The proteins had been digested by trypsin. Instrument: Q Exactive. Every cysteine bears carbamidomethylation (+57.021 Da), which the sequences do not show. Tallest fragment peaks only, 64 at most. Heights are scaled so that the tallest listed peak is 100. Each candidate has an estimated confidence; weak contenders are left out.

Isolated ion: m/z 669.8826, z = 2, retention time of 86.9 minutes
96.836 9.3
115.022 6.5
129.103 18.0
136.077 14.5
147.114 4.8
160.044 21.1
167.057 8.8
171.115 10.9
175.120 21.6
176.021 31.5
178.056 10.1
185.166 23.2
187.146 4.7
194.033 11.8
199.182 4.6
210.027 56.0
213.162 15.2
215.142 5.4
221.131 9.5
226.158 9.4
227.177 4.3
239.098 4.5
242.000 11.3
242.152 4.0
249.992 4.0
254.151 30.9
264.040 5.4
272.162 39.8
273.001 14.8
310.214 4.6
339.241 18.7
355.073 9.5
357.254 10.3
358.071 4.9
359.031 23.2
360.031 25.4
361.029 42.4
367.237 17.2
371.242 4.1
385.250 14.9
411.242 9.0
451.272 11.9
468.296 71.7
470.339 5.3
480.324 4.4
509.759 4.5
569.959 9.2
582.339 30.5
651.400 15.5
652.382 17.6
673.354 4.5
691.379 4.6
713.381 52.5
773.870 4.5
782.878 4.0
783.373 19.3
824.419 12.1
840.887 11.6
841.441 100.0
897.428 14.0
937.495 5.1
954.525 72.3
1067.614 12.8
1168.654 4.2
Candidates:
1) LGTLLQMNPPVR - moderate, 70%
2) LGTLIQMNPPVR - very low, 30%
Measured neutral mass: 1337.751 Da
Fragment annotation (best match): y1 (175.120); y3 (371.242); y4 (468.296); y5 (582.339); y6 (713.381); y7 (841.441); y8 (954.525); y9 (1067.614); y10 (1168.654); b2 (171.115); b3 (272.162); b4 (385.250); y4-NH3 (451.272); y7-NH3 (824.419); y8-NH3 (937.495); b3-H2O (254.151); b4-H2O (367.237); b5-H2O (480.324); a4 (357.254); TL-CO internal (187.146); LL-CO internal (199.182); TL internal (215.142); LL internal (227.177); LQ internal (242.152)